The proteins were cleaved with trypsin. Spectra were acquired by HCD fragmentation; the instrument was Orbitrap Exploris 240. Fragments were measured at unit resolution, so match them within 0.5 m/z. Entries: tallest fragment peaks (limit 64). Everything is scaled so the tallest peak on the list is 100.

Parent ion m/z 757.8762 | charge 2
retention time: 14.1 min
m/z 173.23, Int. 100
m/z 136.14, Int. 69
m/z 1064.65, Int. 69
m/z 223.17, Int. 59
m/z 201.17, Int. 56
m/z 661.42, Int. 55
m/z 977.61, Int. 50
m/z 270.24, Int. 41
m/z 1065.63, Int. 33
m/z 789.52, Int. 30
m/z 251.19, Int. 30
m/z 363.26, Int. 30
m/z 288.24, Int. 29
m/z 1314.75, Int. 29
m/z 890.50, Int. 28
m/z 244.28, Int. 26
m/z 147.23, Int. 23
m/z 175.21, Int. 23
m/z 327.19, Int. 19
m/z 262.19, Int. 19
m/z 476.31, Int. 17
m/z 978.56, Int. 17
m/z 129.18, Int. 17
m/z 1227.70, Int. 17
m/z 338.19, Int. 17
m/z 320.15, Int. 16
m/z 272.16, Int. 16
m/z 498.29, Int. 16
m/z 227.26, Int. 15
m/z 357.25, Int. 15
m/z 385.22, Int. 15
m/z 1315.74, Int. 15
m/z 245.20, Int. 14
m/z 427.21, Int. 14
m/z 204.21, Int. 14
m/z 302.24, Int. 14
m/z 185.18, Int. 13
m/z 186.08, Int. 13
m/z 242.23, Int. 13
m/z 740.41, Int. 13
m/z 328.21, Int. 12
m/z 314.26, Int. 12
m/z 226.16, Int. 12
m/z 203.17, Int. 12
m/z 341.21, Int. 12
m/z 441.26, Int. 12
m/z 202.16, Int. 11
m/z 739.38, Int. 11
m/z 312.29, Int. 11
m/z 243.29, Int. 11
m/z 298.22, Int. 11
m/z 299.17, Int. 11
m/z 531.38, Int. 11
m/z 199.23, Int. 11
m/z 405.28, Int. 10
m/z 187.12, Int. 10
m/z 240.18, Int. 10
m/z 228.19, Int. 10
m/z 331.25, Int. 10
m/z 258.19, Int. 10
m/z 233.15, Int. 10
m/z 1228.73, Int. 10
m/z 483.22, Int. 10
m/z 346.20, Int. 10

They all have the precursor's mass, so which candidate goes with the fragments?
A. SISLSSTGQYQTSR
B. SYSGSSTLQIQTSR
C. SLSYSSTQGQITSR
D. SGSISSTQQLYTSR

C (SLSYSSTQGQITSR). Per candidate, the matched b and y ions number 7 for A, 5 for B, 13 for C and 4 for D.

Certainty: high
Matched peaks:
| m/z | ion |
|---|---|
| 136.14 | imm Y |
| 173.23 | a2 |
| 175.21 | y1 |
| 201.17 | b2 |
| 262.19 | y2 |
| 270.24 | b3-H2O |
| 288.24 | b3 |
| 346.20 | y3-NH3 |
| 363.26 | y3 |
| 476.31 | y4 |
| 661.42 | y6 |
| 789.52 | y7 |
| 890.50 | y8 |
| 977.61 | y9 |
| 978.56 | y9 13C |
| 1064.65 | y10 |
| 1065.63 | y10 13C |
| 1227.70 | y11 |
| 1228.73 | y11 13C |
| 1314.75 | y12 |
| 1315.74 | y12 13C |